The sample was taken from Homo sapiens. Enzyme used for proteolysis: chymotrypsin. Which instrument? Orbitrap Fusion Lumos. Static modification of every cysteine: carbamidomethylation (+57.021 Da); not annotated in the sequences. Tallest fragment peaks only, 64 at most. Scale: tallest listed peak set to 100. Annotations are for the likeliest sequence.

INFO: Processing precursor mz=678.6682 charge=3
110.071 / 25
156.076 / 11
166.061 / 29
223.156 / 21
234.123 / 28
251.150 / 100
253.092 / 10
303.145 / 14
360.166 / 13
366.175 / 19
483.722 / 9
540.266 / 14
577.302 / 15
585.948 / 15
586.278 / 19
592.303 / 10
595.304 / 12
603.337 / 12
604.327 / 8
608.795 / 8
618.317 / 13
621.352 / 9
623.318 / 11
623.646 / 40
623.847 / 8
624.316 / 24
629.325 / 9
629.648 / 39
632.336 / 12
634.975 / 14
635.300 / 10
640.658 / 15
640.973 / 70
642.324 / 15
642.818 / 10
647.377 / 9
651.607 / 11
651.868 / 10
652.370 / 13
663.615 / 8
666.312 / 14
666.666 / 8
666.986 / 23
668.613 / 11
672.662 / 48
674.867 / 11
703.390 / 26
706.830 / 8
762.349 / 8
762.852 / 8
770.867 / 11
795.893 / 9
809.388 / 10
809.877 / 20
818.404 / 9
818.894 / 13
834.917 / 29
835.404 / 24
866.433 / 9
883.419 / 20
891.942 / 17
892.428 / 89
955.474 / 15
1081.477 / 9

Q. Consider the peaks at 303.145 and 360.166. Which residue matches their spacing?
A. The gap equals 57.021 and corresponds to glycine (G), which has a residue mass of 57.021.

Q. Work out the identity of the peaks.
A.
b2 251.150
y15 2+ 892.428
y16 3+ 640.973
precursor-H2O 3+ 672.662
y14 2+ 834.917
y6 703.390
imm. H 110.071
a2 223.156
y15-H2O 2+ 883.419
b3 366.175
y8 955.474
y2 303.145
b9 2+ 540.266
b11 2+ 666.312
y3 360.166
y13 2+ 770.867
internal HN[+0.9840] 253.092
b15 2+ 866.433
b10 2+ 608.795
y13-NH3 2+ iso1 762.852
y12 2+ 706.830
b5-H2O 604.327
y13-NH3 2+ 762.349

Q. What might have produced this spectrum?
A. LHN[+0.9840]KQEGRDHDKSKGHF, probability 0.95